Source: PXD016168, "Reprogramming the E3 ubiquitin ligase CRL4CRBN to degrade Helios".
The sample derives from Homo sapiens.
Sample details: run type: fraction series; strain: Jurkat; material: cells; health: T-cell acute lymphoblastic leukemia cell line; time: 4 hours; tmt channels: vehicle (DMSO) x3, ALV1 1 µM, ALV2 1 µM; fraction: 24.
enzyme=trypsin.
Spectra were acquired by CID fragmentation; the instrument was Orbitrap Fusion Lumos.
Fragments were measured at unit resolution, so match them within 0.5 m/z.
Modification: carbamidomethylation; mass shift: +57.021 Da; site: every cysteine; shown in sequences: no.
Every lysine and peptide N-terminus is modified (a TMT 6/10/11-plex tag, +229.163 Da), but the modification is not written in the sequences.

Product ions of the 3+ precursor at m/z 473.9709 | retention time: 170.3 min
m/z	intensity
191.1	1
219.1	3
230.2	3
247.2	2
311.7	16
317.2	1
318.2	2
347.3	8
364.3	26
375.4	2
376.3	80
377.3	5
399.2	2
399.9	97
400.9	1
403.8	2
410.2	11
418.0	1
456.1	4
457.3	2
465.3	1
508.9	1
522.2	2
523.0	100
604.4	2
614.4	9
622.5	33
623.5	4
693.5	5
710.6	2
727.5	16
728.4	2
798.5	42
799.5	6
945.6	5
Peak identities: 311.7 y3++; 347.3 y4++; 364.3 b5++; 376.3 y1+; 377.3 y1+ iso1; 399.9 b6++; 523.0 b8++; 604.4 y3-H2O+; 614.4 b4+; 622.5 y3+; 623.5 y3+ iso1; 693.5 y4+; 727.5 b5+; 728.4 b5+ iso1; 798.5 b6+; 799.5 b6+ iso1; 945.6 b7+
Ranking:
1) ELAAIAFVK (confidence 99%)
Formula: C62[13C]8H116N12[15N]2O16; Bond coverage: 5 of 8; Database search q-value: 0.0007; Precursor neutral mass: 1418.891 Da